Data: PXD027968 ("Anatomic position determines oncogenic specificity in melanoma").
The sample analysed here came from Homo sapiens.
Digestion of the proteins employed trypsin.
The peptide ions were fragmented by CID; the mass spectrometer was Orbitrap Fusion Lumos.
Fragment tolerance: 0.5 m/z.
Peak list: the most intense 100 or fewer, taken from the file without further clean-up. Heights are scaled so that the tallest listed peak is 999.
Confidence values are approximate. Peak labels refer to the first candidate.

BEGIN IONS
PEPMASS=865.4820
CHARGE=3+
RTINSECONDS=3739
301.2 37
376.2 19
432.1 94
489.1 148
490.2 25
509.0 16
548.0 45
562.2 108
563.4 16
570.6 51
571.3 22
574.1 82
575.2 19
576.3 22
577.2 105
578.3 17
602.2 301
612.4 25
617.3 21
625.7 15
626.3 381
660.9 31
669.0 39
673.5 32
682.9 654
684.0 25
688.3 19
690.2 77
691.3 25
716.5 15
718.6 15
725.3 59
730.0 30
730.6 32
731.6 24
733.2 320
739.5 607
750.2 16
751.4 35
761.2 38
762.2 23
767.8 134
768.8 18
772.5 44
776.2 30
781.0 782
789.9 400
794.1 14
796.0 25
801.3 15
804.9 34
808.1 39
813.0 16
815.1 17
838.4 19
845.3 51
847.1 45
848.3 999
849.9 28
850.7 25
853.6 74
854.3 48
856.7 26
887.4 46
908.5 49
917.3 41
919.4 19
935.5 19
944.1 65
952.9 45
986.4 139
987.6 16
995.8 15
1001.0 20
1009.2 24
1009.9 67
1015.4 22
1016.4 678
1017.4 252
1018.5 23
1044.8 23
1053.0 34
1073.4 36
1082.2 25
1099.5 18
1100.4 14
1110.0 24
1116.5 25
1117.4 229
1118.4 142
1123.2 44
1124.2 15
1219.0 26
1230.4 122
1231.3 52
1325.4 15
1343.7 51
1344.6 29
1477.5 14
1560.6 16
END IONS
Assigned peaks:
| m/z | ion |
|---|---|
| 577.2 | y3 +SNK(tmt) |
| 690.2 | y4 +I |
| 848.3 | y6 +SA |
| 1016.4 | y8 +PA |
| 1117.4 | y9 +T |
| 1230.4 | y10 +L |
| 1343.7 | y11 +L |
| 804.9 | y13^2 +HQ |
| 854.3 | y14^2 +V |
| 432.1 | b2 +(tmt)-SD |
| 887.4 | b6 |
| 986.4 | b7 +V |
| 562.2 | b8^2 +H |
| 626.3 | b9^2 +Q |
| 682.9 | b10^2 +L |
| 739.5 | b11^2 +L |
| 789.9 | b12^2 +T |
| 917.3 | b15^2 +PAS |
| 952.9 | b16^2 +A |
| 1053.0 | b18^2 +IS |
| 1110.0 | b19^2 +N |
| 781.0 | b12-18^2 |
| 578.3 | y3 iso1 |
| 691.3 | y4 iso1 |
| 1017.4 | y8 iso1 |
| 1118.4 | y9 iso1 |
| 1231.3 | y10 iso1 |
| 1344.6 | y11 iso1 |
Call: (tmt)-SDQQAQVHQLLTPASAISNK(tmt)
Est. probability: 99%
PTMs: a TMT 6/10/11-plex tag on the N-terminus and a TMT 6/10/11-plex tag on K20 | Monoisotopic mass: 2593.4230 Da | Explained intensity: 69% | Cleavages seen: 14 of 19 | Neutral mass: 2593.424 Da | Stretches of unproven order: S1-D2, Q3-Q6, P13-A14